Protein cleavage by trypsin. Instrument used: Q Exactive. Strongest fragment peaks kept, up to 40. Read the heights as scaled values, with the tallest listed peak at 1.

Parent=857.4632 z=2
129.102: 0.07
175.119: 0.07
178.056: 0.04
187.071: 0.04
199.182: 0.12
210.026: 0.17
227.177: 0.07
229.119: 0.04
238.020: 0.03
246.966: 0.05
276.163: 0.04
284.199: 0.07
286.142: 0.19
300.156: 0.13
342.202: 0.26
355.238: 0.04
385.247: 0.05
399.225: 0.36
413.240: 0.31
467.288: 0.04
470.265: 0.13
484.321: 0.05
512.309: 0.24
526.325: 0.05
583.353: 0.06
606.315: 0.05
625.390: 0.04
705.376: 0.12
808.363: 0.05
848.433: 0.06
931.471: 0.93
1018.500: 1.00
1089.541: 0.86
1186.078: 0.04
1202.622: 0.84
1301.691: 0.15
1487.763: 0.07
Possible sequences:
#1 LLDAVLASPEVGAAMTR | 99%
Modifications: none
Formula: C74H128N20O24S
Theoretical neutral mass: 1712.9131 Da
Share of listed intensity explained: 87%
Backbone bonds with an ion: 10 of 16
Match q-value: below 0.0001
Measured neutral mass: 1712.912 Da
Residues whose order the peaks leave open: P9-E10, V11-M15
Peaks accounted for: 175.119 y1, 187.071 int(DA), 199.182 a2, 227.177 b2, 229.119 int(LD), 276.163 y2, 284.199 int(AVL), 286.142 int(DAV), 300.156 int(LDA), 342.202 b3, 355.238 int(AVLA), 385.247 a4, 399.225 int(LDAV), 413.240 b4, 512.309 b5, 625.390 b6, 705.376 y7, 931.471 y9, 1018.500 y10, 1089.541 y11, 1202.622 y12, 1301.691 y13, 1487.763 y15